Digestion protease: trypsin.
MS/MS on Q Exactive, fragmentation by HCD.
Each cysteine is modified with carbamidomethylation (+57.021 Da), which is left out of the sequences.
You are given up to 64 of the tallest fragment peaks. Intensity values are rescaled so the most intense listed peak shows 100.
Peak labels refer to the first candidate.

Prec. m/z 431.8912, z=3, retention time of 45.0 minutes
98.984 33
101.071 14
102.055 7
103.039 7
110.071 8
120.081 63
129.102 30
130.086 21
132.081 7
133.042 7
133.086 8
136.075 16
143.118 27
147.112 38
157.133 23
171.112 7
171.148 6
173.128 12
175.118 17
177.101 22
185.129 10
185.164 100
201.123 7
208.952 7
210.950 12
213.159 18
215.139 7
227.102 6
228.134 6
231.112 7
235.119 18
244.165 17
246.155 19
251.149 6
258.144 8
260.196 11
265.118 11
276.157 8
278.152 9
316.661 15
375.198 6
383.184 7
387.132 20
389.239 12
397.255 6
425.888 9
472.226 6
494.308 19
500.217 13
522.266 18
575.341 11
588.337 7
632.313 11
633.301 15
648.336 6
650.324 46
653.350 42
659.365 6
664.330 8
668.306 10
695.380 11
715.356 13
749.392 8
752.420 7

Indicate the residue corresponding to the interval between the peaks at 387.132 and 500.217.
Observed 113.085, residue mass 113.084, matched to leucine or isoleucine (L/I).

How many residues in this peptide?
Length: 11 residues.

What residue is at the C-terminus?
K (lysine).

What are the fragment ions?
y1 +K 147.11, y2 +L 260.20, y3 +H 397.26, y4 +P 494.31, y6 +SN 695.38, b3 +CPE 387.13, b4 +L 500.22, y1-H2O 129.10, y1-NH3 130.09, b6-H2O 668.31, a1 133.04, precursor-H2O+++ 425.89, immonium E 102.06, immonium H 110.07

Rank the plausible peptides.
- CPELVSNPHLK (0.99)

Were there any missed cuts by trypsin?
Missed cleavages: none.

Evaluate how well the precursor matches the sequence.
The calculated m/z is 431.8922, so the error is -2.3 ppm.